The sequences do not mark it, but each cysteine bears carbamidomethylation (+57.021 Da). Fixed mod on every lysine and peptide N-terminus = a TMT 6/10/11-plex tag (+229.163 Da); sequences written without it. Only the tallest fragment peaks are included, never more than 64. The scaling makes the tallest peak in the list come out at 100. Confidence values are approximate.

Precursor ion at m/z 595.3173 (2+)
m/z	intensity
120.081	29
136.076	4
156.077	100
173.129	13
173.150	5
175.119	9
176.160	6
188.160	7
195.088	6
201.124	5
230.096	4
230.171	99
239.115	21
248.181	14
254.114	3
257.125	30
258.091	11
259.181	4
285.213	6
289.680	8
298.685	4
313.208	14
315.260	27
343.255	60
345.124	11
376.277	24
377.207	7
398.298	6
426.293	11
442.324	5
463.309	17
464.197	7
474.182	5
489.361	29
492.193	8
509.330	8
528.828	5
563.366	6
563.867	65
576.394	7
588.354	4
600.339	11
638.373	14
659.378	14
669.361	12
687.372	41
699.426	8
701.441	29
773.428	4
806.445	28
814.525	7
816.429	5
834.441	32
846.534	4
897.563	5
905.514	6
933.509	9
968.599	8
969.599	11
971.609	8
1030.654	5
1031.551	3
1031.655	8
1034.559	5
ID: LPCSFVTH
Certainty: very high, 99%
Molecular formula: C51[13C]4H85N12[15N]O14S
Precursor error: +3.0 ppm
Share of listed intensity explained: 55%
Stretches of unproven order: P2-C3
Fragment matches: 156.077 [y1 +H]; 257.125 [y2 +T]; 343.255 [b1 +L]; 600.339 [b3 +PC]; 687.372 [b4 +S]; 834.441 [b5 +F]; 933.509 [b6 +V]; 1034.559 [b7 +T]; 239.115 [y2-H2O]; 669.361 [b4-H2O]; 816.429 [b5-H2O]; 315.260 [a1]; 659.378 [a4]; 806.445 [a5]; 905.514 [a6]; 345.124 [internal-PCS]; 492.193 [internal-PCSF]; 120.081 [imm(F)]; 230.171 [intact tag]

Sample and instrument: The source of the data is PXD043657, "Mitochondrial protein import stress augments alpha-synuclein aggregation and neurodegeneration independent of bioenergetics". Sample origin: Mus musculus. Sample conditions: material: spinal cord, Triton X-100 insoluble fraction; extract: 0.5% Triton X-100 insoluble fraction. The protease here was trypsin. MS/MS acquired on Orbitrap Fusion Lumos.